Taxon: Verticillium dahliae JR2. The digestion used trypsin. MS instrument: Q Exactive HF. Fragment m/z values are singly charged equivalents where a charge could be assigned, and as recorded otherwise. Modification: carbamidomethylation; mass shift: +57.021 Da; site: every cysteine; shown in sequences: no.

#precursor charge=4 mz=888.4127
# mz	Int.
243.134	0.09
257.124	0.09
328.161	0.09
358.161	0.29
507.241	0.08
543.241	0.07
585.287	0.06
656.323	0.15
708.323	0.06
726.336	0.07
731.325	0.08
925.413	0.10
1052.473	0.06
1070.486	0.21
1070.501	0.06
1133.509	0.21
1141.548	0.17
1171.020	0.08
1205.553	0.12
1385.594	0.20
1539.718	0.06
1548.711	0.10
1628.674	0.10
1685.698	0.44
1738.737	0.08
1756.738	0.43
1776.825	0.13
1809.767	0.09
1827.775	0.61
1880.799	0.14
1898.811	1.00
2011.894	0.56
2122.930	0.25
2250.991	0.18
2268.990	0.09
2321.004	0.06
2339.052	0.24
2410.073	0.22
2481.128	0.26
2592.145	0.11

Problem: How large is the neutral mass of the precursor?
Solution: 3549.622 Da, from (m/z − 1.00728) × 4.

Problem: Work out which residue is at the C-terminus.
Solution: The residue is lysine (K).

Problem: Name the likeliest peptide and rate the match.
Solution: IEDLNASAQQAAAQQLAAAGGADHDHAGHSHGESSK
Certainty: confident

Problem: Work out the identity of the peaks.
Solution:
507.241 → y5+
731.325 → y7+
925.413 → y9+
1133.509 → y11+
1385.594 → y13+
1628.674 → y16+
1685.698 → y17+
1756.738 → y18+
1827.775 → y19+
1898.811 → y20+
2011.894 → y21+
1070.486 → y22++
2339.052 → y24+
2410.073 → y25+
1205.553 → y25++
2481.128 → y26+
243.134 → b2+
358.161 → b3+
585.287 → b5+
656.323 → b6+
1070.501 → b10+
1141.548 → b11+
1738.737 → y18-H2O+
1809.767 → y19-H2O+
1880.799 → y20-H2O+
2122.930 → y22-NH3+
2250.991 → y23-NH3+
2592.145 → y27-NH3+
726.336 → b7-NH3+
257.124 → internal-QQ
328.161 → internal-AQQ

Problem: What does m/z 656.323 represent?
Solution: m/z 656.323 is identified as b6+, representing the first 6 residues (IEDLNA), charge 1+.